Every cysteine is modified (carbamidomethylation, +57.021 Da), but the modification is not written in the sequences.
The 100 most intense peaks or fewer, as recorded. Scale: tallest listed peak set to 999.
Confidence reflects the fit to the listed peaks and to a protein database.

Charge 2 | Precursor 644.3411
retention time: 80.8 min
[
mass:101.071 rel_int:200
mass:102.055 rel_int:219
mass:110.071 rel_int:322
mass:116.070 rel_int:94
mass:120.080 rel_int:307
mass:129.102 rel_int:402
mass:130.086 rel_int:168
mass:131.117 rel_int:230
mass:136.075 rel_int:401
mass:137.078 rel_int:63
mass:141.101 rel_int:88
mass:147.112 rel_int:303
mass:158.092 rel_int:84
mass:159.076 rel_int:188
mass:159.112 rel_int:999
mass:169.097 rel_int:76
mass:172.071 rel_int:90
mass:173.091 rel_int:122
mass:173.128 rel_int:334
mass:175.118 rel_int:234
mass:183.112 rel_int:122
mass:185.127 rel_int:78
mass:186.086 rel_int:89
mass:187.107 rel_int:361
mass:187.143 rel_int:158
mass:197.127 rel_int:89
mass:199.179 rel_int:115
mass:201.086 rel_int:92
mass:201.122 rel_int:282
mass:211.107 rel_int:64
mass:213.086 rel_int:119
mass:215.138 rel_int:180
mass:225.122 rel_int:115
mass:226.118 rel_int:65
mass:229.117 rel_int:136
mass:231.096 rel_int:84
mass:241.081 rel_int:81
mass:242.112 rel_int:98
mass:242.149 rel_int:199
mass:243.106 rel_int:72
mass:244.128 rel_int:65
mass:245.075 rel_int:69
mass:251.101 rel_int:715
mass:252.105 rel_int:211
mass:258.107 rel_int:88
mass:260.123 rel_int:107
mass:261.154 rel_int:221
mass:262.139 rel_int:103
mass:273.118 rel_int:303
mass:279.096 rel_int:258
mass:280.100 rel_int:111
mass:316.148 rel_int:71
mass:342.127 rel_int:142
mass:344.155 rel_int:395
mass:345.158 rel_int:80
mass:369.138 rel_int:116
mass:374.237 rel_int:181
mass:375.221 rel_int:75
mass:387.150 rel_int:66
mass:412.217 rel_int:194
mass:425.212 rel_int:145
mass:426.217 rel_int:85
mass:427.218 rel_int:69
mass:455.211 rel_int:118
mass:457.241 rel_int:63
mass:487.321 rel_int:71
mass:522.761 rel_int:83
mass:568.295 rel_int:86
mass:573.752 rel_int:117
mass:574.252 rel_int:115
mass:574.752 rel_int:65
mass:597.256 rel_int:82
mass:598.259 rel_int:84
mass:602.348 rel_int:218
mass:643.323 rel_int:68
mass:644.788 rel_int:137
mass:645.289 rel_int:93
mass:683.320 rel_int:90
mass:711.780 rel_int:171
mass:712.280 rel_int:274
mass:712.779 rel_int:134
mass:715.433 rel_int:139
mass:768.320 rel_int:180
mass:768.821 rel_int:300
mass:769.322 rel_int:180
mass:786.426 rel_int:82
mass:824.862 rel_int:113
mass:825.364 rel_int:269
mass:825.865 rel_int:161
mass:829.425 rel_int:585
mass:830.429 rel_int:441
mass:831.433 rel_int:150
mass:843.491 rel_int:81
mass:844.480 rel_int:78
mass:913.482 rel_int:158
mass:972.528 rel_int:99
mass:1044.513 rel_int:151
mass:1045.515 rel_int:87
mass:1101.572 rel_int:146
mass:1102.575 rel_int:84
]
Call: SVEEQIDILNK - 99%
PTMs: none
Theoretical neutral mass: 1286.6718 Da
Error: -3.2 ppm
Intensity explained: 25%
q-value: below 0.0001
Protein: E3 ubiquitin protein ligase (RNF20, A0A671WVH7)
Taxon: Sparus aurata
Neutral mass: 1286.668 Da
Order not fixed by the main ion series: S1-V2
Labelled peaks: immonium Q 101.07, immonium E 102.06, y1-H2O+ 129.10, y1-NH3+ 130.09, y1+ 147.11, a2+ 159.11, b2-H2O+ 169.10, b2+ 187.11, y2-NH3+ 244.13, y2+ 261.15, b3+ 316.15, int. EEQ-H2O 369.14, y3+ 374.24, int. EEQ 387.15, y4+ 487.32, y5+ 602.35, y6+ 715.43, y7+ 843.49, y8+ 972.53, y9+ 1101.57, y9+ isotope 1102.58

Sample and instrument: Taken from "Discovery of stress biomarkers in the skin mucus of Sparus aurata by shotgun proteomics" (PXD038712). The sample comes from Sparus aurata. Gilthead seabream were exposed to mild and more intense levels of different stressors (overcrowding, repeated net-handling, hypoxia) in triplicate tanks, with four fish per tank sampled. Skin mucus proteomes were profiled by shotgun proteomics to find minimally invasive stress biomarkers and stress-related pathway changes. Experimental condition: material: skin mucus; treatment: hypoxia. The sample was digested using trypsin. Data were collected on Q Exactive.